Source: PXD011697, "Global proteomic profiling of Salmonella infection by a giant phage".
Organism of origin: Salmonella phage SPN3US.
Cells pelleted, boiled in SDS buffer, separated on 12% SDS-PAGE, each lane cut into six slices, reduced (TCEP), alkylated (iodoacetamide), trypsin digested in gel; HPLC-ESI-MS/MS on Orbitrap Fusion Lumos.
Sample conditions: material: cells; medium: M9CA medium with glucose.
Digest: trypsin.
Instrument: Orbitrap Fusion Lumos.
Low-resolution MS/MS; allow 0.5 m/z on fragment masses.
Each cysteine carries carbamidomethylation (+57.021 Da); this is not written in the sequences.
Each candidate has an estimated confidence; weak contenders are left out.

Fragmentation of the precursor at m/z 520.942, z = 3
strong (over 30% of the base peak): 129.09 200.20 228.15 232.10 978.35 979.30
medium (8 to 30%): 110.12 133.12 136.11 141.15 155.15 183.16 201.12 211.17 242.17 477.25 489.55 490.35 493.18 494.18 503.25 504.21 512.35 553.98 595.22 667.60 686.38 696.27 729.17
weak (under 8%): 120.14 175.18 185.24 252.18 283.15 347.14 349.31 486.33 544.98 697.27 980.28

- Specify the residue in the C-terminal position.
  R = arginine.

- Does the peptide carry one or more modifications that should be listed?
  No, there is none to report.

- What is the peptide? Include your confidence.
  NLNIKPGQTTFDGR
Conf.: 99%

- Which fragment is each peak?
  120.14 [F immonium] | 175.18 [y1] | 200.20 [a2] | 228.15 [b2] | 232.10 [y2] | 347.14 [y3] | 489.55 [y9 2+] | 494.18 [y4] | 544.98 [y10-H2O 2+] | 553.98 [y10 2+] | 595.22 [y5] | 667.60 [y12 2+] | 696.27 [y6] | 978.35 [y9]

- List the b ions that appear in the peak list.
  b2.